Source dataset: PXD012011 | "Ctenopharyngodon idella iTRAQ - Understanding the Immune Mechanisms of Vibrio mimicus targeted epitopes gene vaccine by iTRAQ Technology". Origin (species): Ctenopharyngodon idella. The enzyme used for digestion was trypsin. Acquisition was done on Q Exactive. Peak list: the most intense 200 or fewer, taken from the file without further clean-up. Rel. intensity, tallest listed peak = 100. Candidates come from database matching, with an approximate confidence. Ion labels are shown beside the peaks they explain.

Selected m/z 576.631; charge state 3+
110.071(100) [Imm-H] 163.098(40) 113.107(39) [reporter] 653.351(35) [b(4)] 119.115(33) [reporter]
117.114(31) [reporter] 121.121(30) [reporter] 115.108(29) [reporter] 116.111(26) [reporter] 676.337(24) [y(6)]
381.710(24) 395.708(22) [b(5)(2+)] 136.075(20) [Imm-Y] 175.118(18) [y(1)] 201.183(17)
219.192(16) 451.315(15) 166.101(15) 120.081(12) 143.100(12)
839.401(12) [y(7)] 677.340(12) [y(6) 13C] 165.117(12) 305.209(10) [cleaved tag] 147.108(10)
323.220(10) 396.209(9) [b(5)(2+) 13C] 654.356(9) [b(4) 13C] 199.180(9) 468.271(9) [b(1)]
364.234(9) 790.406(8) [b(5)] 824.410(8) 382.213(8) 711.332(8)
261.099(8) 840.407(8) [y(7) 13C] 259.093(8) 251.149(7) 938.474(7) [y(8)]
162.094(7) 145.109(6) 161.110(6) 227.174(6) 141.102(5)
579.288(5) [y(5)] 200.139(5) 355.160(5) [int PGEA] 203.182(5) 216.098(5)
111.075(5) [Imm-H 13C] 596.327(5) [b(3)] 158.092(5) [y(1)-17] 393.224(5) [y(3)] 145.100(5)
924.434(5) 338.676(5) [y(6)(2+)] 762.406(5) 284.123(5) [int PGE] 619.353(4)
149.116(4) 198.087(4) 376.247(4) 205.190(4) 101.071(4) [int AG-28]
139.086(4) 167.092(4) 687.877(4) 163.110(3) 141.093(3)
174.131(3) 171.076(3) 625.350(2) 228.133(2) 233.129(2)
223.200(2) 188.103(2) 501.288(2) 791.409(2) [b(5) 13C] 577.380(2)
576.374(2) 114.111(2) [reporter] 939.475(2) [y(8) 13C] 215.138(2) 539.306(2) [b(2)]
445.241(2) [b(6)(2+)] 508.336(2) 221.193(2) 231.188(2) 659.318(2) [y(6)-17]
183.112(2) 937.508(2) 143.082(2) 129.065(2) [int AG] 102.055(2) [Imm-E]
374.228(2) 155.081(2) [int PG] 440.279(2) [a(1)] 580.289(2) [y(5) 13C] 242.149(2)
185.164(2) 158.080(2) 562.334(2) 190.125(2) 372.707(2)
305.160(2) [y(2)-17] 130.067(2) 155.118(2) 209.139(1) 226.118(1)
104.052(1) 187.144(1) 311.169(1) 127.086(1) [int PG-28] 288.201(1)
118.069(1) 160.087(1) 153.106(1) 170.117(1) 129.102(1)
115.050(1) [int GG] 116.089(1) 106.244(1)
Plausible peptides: {"[iTRAQ8plex]-YAGGHVYPGEAFR": "99%"}
Cleavages seen: 10 of 12; Taxon: Ctenopharyngodon idella; Observed mass: 1726.871 Da; Specificity: one end was not made by the enzyme